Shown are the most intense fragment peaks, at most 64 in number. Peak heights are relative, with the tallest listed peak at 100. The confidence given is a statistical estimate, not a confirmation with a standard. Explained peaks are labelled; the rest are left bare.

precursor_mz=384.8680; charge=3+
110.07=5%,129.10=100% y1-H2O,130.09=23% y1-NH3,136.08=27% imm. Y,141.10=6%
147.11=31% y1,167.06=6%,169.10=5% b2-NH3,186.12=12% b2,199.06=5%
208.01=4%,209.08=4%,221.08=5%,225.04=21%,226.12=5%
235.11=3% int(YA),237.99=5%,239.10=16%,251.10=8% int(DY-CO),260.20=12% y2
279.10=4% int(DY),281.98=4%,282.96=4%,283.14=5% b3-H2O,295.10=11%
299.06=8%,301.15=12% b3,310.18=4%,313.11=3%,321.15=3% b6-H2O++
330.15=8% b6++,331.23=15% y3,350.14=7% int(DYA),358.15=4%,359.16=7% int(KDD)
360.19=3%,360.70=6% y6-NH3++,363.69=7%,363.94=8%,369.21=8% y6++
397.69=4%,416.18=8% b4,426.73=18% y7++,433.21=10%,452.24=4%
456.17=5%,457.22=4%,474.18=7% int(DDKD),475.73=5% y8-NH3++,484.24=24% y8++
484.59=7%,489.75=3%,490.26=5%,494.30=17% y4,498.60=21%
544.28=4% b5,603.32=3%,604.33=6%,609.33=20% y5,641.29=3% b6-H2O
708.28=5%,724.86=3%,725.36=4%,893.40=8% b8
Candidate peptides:
#1 GKDDKDYALK, 0.99
Modifications: none; Precursor mass error: -0.1 ppm; Share of listed intensity explained: 65%; Backbone bonds with an ion: 8 of 9; From protein: Cyclin-dependent kinase 8 (CDK8, P49336); Position in protein: 43-52; Order not fixed by the main ion series: G1-K2

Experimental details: This sample is of Homo sapiens origin. The fragmentation method was HCD.